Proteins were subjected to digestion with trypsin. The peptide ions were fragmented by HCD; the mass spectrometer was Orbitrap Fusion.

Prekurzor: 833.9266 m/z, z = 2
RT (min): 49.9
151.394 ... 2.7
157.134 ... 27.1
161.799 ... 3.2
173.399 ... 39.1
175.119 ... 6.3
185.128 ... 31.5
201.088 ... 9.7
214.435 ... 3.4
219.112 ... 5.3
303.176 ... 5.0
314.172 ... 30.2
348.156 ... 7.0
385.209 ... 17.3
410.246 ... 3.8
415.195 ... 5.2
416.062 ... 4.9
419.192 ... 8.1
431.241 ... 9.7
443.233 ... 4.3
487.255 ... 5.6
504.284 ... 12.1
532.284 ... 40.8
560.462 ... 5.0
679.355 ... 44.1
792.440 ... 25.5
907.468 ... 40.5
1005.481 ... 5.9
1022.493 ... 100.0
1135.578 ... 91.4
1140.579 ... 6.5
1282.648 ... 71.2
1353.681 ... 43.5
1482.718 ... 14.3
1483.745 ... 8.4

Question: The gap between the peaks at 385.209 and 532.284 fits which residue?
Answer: The step is 147.075; phenylalanine (F) has residue mass 147.068 and matches it.

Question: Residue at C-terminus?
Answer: Arginine, i.e. R.

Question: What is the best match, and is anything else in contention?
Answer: ALEAFLDDIFTQQR
Posterior probability: 0.99

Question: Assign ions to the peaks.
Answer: 157.134 (a2); 175.119 (y1); 185.128 (b2); 201.088 (internal EA); 219.112 (internal AF); 303.176 (y2); 314.172 (b3); 348.156 (internal EAF); 385.209 (b4); 431.241 (y3); 504.284 (a5); 532.284 (b5); 679.355 (y5); 792.440 (y6); 907.468 (y7); 1005.481 (y8-NH3); 1022.493 (y8); 1135.578 (b10); 1282.648 (y10); 1353.681 (y11); 1482.718 (y12)

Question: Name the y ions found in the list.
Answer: y1, y2, y3, y5, y6, y7, y8, y10, y11 and y12.